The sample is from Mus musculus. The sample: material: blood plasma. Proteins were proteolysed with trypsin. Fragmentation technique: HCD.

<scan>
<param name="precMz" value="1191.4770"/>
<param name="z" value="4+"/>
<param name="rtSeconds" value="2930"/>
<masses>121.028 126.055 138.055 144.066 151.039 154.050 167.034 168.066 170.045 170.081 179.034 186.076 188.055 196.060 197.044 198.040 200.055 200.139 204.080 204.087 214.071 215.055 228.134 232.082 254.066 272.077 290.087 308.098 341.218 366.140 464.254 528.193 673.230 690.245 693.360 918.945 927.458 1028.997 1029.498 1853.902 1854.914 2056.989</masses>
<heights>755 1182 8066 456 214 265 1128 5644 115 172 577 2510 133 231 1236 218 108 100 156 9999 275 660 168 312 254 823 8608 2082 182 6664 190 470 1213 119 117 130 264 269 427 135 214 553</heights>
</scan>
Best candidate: NLINDYVSN(HexNAc5Hex6NeuGc3)QTQGM(ox)IK (prob. 0.90)
Modified residues: an N-glycan of composition HexNAc5Hex6NeuGc3 on N9 and oxidation on M14 | Molecular formula: C187H304N30O110S | Theoretical neutral mass: 4761.8837 Da | Backbone bonds with an ion: 4 of 15 | Protein's organism: Mus musculus | Precursor neutral mass: 4761.879 Da | Order not fixed by the main ion series: N1-L2, N4-Q10, T11-Q12, G13-K16
Peak assignments: 138.055 -> oxonium HexNAc fragment; 144.066 -> oxonium HexNAc fragment; 168.066 -> oxonium HexNAc-2H2O; 186.076 -> oxonium HexNAc-H2O; 200.139 -> a2+; 204.087 -> oxonium HexNAc; 228.134 -> b2+; 290.087 -> oxonium NeuGc-H2O; 308.098 -> oxonium NeuGc; 341.218 -> b3+; 366.140 -> oxonium HexHexNAc; 464.254 -> y4+; 528.193 -> oxonium Hex2HexNAc; 693.360 -> y6+; 927.458 -> Y0++; 1028.997 -> Y1++; 1029.498 -> Y1++ isotope; 1853.902 -> Y0+; 1854.914 -> Y0+ isotope; 2056.989 -> Y1+